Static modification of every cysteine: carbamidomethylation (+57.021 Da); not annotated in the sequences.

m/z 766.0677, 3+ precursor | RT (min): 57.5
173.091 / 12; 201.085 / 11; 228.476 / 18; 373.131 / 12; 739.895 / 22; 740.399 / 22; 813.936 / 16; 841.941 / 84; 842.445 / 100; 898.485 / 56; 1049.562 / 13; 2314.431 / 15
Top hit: AEGDKIGFPFVMRPSYVLGGR
Certainty: 0.90
Modifications: none; Monoisotopic mass: 2295.1834 Da; Precursor mass error: -0.9 ppm; Bond coverage: 5 of 20; Source protein: Carbamoyl phosphate synthase large chain (carB, Q9A4D6); Residues whose order the peaks leave open: A1-E2, G3-D4, G7-F8, P9-R21
Explained peaks: {"173.091": "a2", "201.085": "b2", "373.131": "b4", "739.895": "y13++", "740.399": "y13++ isotope", "841.941": "y15++", "842.445": "y15++ isotope", "898.485": "y16++"}

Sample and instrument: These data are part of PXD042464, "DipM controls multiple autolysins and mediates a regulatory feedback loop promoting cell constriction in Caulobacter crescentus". Sample origin: Caulobacter vibrioides. Digestion of the proteins employed trypsin. The peptide ions were fragmented by HCD; the mass spectrometer was Q Exactive Plus.